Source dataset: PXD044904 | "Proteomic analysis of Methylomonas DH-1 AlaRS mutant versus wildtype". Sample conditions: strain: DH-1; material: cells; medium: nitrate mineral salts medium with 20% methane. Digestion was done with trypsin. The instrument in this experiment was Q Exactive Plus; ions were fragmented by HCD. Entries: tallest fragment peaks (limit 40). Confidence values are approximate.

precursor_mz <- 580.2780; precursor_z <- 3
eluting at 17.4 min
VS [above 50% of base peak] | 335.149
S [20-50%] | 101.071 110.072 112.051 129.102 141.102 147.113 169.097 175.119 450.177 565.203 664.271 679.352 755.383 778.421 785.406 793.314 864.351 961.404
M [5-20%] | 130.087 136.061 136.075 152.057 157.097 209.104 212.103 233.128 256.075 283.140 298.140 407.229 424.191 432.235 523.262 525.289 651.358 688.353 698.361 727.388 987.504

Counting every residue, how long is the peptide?
The peptide has 16 residues.

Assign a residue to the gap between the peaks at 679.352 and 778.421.
A residue mass of 99.068, that of valine (V), matches the observed gap of 99.069.

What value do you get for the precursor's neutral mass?
From (m/z − 1.00728) × 3 we get 1737.812 Da.

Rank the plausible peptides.
1. VGVSQHAVPAEVDDC(+57.02)R (0.99)

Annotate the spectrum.
immonium Q (101.071); immonium H (110.072); a2 (129.102); int PA-CO (141.102); b2 (157.097); int PA (169.097); y1 (175.119); int HA (209.104); int PAE (298.140); y2 (335.149); int SQHA (424.191); y3 (450.177); y4 (565.203); a7 (651.358); y5 (664.271); b7 (679.352); b8 (778.421); y6 (793.314); y7 (864.351); y8 (961.404)